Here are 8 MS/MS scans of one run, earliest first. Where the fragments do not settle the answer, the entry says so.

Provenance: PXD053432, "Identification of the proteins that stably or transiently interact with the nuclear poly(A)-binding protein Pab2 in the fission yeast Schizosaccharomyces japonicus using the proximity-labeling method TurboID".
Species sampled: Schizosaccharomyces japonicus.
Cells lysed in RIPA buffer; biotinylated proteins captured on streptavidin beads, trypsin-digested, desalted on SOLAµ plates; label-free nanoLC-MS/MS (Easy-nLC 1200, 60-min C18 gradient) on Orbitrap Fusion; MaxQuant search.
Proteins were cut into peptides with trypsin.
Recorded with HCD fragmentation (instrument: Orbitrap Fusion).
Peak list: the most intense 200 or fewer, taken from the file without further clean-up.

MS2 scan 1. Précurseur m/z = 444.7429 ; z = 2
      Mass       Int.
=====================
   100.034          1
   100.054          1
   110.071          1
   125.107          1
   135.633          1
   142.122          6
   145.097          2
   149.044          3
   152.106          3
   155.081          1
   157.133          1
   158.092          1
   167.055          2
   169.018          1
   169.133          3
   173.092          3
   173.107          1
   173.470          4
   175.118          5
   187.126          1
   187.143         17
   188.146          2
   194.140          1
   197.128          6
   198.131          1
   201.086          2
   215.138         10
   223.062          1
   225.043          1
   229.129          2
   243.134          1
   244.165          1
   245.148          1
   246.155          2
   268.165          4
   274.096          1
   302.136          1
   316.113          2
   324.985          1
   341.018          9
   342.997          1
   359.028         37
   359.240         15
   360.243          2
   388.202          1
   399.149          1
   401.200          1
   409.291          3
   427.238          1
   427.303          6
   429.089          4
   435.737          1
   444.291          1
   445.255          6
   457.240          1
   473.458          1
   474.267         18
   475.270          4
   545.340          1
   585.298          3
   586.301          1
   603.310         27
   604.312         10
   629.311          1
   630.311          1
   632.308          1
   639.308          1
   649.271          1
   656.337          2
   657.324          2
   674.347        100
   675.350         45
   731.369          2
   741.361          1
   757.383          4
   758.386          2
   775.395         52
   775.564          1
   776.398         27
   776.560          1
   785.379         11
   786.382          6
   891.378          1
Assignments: y1 (175.118) | y2 (246.155) | y3 (359.240) | y4 (474.267) | y5 (603.310) | y6 (674.347) | y7 (775.395) | y7 2+ (388.202) | b2 (215.138) | y1-NH3 (158.092) | y2-NH3 (229.129) | y4-NH3 (457.240) | y5-H2O (585.298) | y6-H2O (656.337) | y6-NH3 (657.324) | y7-H2O (757.383) | b2-H2O (197.128) | b3-H2O (268.165) | a2 (187.143) | precursor-H2O 2+ (435.737) | int TA-CO (145.097) | int TA-H2O (155.081) | int TA (173.092) | int AE (201.086) | int TAE (302.136) | int AED (316.113) | a2 isotope (188.146) | b2-H2O isotope (198.131) | y3 isotope (360.243) | y4 isotope (475.270) | y5-H2O isotope (586.301) | y5 isotope (604.312) | y6 isotope (675.350) | y7-H2O isotope (758.386) | y7 isotope (776.398)
Proposed peptides:
  LTAEDLAR (confidence 99%)

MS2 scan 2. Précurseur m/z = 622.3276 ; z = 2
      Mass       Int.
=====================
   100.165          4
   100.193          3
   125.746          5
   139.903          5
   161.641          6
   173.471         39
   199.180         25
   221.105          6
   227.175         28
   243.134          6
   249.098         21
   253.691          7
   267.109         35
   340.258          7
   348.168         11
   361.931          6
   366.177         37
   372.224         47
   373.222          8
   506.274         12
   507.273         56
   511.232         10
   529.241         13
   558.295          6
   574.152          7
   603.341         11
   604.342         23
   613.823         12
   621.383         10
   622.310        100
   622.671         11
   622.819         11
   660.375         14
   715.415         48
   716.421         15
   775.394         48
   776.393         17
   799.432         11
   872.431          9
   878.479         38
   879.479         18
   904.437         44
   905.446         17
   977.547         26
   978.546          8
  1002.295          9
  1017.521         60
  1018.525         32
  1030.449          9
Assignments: y4 (372.224) | y7 (715.415) | y8 (878.479) | y9 (977.547) | b2 (267.109) | b3 (366.177) | b4 (529.241) | b7 (872.431) | b2-H2O (249.098) | b3-H2O (348.168) | b4-H2O (511.232) | y7 isotope (716.421) | y8 isotope (879.479) | y9 isotope (978.546)
Proposed peptides:
  EHVYPFVPAGK (confidence 90%)

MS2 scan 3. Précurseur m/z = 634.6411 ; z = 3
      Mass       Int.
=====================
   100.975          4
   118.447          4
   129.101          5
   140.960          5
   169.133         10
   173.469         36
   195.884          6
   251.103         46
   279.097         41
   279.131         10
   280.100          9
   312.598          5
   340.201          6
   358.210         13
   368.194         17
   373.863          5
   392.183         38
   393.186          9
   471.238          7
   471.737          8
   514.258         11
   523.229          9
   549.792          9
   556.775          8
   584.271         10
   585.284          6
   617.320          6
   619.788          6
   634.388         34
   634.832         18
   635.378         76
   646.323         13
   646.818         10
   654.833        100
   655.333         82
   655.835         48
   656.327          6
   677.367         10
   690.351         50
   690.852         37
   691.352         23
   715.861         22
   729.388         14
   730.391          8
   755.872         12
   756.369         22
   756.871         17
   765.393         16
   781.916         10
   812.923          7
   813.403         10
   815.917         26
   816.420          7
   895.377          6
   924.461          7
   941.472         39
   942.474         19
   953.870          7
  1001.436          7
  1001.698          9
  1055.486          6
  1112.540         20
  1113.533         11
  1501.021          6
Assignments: y3 (358.210) | y7 (729.388) | y9 (941.472) | y9 2+ (471.238) | y11 (1112.540) | y11 2+ (556.775) | y13 2+ (654.833) | y14 2+ (690.351) | y15 2+ (755.872) | b2 (279.097) | b3 (392.183) | b4 (523.229) | y1-H2O (129.101) | y3-H2O (340.201) | y13-NH3 2+ (646.323) | a2 (251.103) | int PVGN (368.194) | int PDGADK (584.271) | b2 isotope (280.100) | b3 isotope (393.186) | y9 2+ isotope (471.737) | y13-NH3 2+ isotope (646.818) | y13 2+ isotope (655.333) | y13 2+ 2nd isotope (655.835) | y14 2+ isotope (690.852) | y14 2+ 2nd isotope (691.352) | y7 isotope (730.391) | y9 isotope (942.474)
Proposed peptides:
  DYLMAPVGNPDGADKPNK (confidence 90%)

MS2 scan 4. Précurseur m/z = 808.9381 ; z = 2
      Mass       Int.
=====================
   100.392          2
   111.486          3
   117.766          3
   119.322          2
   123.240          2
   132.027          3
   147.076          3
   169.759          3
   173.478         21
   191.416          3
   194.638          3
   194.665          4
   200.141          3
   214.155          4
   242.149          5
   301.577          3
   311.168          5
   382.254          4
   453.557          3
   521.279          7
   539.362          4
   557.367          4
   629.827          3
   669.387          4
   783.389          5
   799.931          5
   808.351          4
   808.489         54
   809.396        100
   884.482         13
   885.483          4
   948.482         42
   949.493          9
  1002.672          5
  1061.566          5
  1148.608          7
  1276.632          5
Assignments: y9 (948.482) | y10 (1061.566) | y11 (1148.608) | y12 (1276.632) | b2 (242.149) | b6 (669.387) | y9-CH4SO (884.482) | y12-H2O 2+ (629.827) | a2 (214.155) | precursor-H2O 2+ (799.931) | y9-CH4SO isotope (885.483) | y9 isotope (949.493)
Proposed peptides:
  QLVQSIPSM[Oxidation]TLANAK (confidence 90%)

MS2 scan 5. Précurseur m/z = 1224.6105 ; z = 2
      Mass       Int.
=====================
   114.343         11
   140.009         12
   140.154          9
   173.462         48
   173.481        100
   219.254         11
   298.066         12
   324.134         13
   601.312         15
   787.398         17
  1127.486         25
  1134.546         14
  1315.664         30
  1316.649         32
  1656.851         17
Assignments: y5 (601.312) | y7 (787.398) | y13 (1315.664)
Proposed peptides:
  SLANYTGVQQAPSGSSLSVQSNPR (confidence 60%)

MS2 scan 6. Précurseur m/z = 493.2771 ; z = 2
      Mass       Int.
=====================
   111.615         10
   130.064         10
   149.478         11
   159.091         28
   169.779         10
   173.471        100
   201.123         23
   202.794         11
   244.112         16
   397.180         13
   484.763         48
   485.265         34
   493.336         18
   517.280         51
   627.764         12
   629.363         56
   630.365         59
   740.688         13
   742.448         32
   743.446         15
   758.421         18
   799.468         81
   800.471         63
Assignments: y6 (629.363) | y7 (742.448) | y8 (799.468) | b2 (244.112) | precursor-NH3 2+ (484.763) | int SL (201.123) | imm. W (159.091) | precursor-NH3 2+ isotope (485.265) | y7 isotope (743.446) | y8 isotope (800.471)
Proposed peptides:
  WGLGPQSLK (confidence 90%)

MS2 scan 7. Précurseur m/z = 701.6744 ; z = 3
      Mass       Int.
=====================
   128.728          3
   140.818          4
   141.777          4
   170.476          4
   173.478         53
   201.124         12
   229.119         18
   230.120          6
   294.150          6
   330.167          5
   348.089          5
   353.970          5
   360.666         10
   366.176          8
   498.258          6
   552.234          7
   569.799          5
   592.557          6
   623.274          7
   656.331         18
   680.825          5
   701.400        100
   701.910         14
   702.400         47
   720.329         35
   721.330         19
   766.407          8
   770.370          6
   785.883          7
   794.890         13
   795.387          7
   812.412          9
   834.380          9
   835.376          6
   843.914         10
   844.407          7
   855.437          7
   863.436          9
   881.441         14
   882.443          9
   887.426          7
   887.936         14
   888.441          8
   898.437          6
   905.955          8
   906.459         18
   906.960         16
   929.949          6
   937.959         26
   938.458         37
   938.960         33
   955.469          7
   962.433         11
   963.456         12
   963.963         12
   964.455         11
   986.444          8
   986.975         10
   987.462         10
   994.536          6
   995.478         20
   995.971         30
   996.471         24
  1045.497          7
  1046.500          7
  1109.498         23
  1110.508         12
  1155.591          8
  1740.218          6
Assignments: y2 (294.150) | y4 (552.234) | y5 (623.274) | y6 (720.329) | y6 2+ (360.666) | y7 (834.380) | y9 (962.433) | y10 (1109.498) | y15 2+ (843.914) | y16 2+ (887.426) | y17 2+ (937.959) | y18 2+ (995.478) | b2 (229.119) | b3 (330.167) | b8 (881.441) | b9 (994.536) | y6-CH4SO (656.331) | y7-CH4SO (770.370) | y9-CH4SO (898.437) | y10-CH4SO (1045.497) | y14-NH3 2+ (785.883) | y16-CH4SO 2+ (855.437) | y17-CH4SO 2+ (905.955) | y18-H2O 2+ (986.444) | y18-NH3 2+ (986.975) | b5-H2O (498.258) | b8-H2O (863.436) | a2 (201.124) | int LDH (366.176) | b2 isotope (230.120) | y6 isotope (721.330) | y7 isotope (835.376) | b8 isotope (882.443) | y17 2+ isotope (938.458) | y17 2+ 2nd isotope (938.960) | y18 2+ isotope (995.971) | y18 2+ 2nd isotope (996.471) | y10-CH4SO isotope (1046.500) | y10 isotope (1110.508)
Proposed peptides:
  IDTSVLDHIFGANPAEEM[Oxidation]K (confidence 99%)

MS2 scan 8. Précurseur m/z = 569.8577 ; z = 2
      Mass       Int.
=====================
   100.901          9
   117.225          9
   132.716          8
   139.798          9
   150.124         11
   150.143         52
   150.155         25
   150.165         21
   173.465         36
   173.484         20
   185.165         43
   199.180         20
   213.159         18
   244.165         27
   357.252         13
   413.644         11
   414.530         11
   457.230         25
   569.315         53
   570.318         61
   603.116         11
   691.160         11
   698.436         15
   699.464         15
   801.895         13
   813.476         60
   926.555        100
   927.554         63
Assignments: y2 (244.165) | y3 (357.252) | y6 (698.436) | y7 (813.476) | y8 (926.555) | b2 (213.159) | a2 (185.165) | int LIDD (457.230) | y8 isotope (927.554)
Proposed peptides:
  VLIDDLLLPK (confidence 99%)